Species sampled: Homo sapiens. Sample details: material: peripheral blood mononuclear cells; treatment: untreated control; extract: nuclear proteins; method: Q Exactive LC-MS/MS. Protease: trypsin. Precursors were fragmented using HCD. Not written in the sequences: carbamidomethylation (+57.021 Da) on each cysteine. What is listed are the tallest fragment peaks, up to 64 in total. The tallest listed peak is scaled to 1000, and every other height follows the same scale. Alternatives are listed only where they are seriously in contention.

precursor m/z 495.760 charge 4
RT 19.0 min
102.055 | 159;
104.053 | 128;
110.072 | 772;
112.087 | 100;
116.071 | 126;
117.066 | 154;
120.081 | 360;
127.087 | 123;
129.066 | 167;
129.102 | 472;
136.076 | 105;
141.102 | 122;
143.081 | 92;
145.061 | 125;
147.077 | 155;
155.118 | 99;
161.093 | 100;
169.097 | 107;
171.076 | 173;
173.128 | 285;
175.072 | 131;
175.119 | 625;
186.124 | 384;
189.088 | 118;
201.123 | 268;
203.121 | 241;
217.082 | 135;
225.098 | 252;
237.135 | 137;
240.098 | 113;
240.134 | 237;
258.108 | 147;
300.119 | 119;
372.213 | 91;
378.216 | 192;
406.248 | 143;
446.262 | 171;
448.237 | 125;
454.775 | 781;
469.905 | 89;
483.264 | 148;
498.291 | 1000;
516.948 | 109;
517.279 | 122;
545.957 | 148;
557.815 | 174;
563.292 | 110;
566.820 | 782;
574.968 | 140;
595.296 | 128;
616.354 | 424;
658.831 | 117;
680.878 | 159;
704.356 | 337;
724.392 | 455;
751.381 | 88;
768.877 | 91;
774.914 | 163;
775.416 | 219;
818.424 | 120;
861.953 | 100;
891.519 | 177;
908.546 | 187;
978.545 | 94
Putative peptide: GSISSTSEVHSPPNVGLRR
Estimated confidence: confident
Modified residues: none
Formula: C82H138N28O29
Matched intensity: 71%
Backbone bonds with an ion: 12 of 18
Protein's organism: Homo sapiens
Order not fixed by the main ion series: G1-S2, P13-R18
Peak assignments:
102.055 | 159 imm(E);
104.053 | 128 unknown;
110.072 | 772 imm(H);
112.087 | 100 imm(R-NH3);
116.071 | 126 unknown;
117.066 | 154 a2;
120.081 | 360 unknown;
127.087 | 123 unknown;
129.066 | 167 unknown;
129.102 | 472 unknown;
136.076 | 105 unknown;
141.102 | 122 unknown;
143.081 | 92 unknown;
145.061 | 125 b2;
147.077 | 155 internal-SS-CO;
155.118 | 99 unknown;
161.093 | 100 internal-ST-CO;
169.097 | 107 unknown;
171.076 | 173 internal-ST-H2O;
173.128 | 285 internal-SI-CO;
175.072 | 131 internal-SS;
175.119 | 625 y1;
186.124 | 384 unknown;
189.088 | 118 internal-ST;
201.123 | 268 internal-SI;
203.121 | 241 unknown;
217.082 | 135 internal-SE;
225.098 | 252 internal-HS;
237.135 | 137 internal-VH;
240.098 | 113 unknown;
240.134 | 237 b3-H2O;
258.108 | 147 unknown;
300.119 | 119 unknown;
372.213 | 91 unknown;
378.216 | 192 y10 3+;
406.248 | 143 y7 2+;
446.262 | 171 y8-NH3 2+;
448.237 | 125 unknown;
454.775 | 781 y8 2+;
469.905 | 89 unknown;
483.264 | 148 y13 3+;
498.291 | 1000 y9 2+;
516.948 | 109 y14 3+;
517.279 | 122 y14 3+ isotope;
545.957 | 148 y15 3+;
557.815 | 174 y10-H2O 2+;
563.292 | 110 unknown;
566.820 | 782 y10 2+;
574.968 | 140 y16 3+;
595.296 | 128 unknown;
616.354 | 424 y11 2+;
658.831 | 117 unknown;
680.878 | 159 y12 2+;
704.356 | 337 unknown;
724.392 | 455 y13 2+;
751.381 | 88 unknown;
768.877 | 91 unknown;
774.914 | 163 y14 2+;
775.416 | 219 y14 2+ isotope;
818.424 | 120 y15 2+;
861.953 | 100 y16 2+;
891.519 | 177 y8-NH3;
908.546 | 187 y8;
978.545 | 94 y9-NH3